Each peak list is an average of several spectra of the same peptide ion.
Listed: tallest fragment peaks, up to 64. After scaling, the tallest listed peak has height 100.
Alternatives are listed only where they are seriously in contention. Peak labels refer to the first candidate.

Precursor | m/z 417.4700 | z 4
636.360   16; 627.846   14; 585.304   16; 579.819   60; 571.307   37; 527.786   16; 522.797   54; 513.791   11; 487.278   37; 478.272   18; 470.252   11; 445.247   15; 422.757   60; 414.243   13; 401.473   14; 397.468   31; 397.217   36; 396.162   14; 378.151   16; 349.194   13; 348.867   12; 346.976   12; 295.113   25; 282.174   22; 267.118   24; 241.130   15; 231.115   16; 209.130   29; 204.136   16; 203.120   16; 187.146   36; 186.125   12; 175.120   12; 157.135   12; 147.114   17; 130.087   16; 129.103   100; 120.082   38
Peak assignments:
147.114	y1
204.136	y2
422.757	y7^2
282.174	y7^3
487.278	y8^2
522.797	y9^2
348.867	y9^3
579.819	y10^2
636.360	y11^2
295.113	b2
396.162	b3
129.103	y1-H2O
130.087	y1-NH3
186.125	y2-H2O
414.243	y7-NH3^2
478.272	y8-H2O^2
513.791	y9-H2O^2
627.846	y11-NH3^2
231.115	b2-CH4SO
378.151	b3-H2O
445.247	b4-CH4SO
267.118	a2
401.473	precursor-CH4SO^4
120.082	imm F
Sequences that fit: {"M[Oxidation]FTINAEVRKEQGK": "very strong, 99%"}
Intensity explained: 69%
Protein's organism: Escherichia coli

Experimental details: Sample source (organism): Escherichia coli. Fragmentation was done with HCD.